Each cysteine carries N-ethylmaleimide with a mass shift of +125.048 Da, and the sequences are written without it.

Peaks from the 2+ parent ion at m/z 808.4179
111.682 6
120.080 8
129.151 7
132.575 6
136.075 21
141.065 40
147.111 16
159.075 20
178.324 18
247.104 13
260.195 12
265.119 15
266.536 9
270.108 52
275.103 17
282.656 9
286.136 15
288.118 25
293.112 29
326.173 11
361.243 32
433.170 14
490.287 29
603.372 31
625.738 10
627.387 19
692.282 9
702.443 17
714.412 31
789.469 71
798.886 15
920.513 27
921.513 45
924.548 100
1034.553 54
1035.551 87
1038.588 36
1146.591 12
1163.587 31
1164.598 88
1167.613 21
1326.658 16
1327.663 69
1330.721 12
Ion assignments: 136.075 = imm. Y, 286.136 = b3+, 627.387 = y5+, 692.282 = b6+, 714.412 = y6+, 924.548 = y8+, 1038.588 = y9+, 1330.721 = y11+
Candidate: VADYENPISPEILR
Assignment confidence: moderate, 75%
Not ruled out: another sequence or form (very weak, 25%)

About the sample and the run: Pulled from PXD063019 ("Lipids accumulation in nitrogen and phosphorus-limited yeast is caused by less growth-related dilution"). Species in the dataset: Yarrowia lipolytica and Rhodotorula toruloides. Sample details: strain: IFO0880; material: cells; method: label-free data-dependent acquisition, Orbitrap Fusion Lumos. Proteins were subjected to digestion with trypsin. The peptide ions were fragmented by HCD.